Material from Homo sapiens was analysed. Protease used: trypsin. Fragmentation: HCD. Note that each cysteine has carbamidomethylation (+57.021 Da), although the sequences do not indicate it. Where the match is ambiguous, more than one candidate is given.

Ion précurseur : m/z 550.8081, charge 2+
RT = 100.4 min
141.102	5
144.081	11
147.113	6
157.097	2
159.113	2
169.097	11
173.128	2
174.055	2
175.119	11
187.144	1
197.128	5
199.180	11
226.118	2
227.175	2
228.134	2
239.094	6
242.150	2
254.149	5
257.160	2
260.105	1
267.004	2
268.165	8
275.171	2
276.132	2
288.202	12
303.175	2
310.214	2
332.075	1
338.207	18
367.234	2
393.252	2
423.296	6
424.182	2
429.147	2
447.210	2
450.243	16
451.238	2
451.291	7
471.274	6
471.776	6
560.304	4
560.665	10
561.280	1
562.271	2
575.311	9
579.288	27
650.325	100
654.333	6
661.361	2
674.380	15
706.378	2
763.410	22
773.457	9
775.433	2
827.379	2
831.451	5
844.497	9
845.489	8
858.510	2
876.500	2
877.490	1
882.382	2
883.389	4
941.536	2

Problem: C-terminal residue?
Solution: R, arginine.

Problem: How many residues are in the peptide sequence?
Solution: Number of residues: 9.

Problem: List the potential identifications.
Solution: (pyro)-QILIAEFQR (0.99)

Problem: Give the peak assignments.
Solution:
- y1, 175.119
- a2, 197.128
- IL-CO internal, 199.180
- IL internal, 227.175
- FQ internal, 276.132
- y2, 303.175
- a3, 310.214
- b3, 338.207
- a4, 423.296
- y3, 450.243
- b4, 451.291
- y4-H2O, 561.280
- y4, 579.288
- y5, 650.325
- y6, 763.410
- y7, 876.500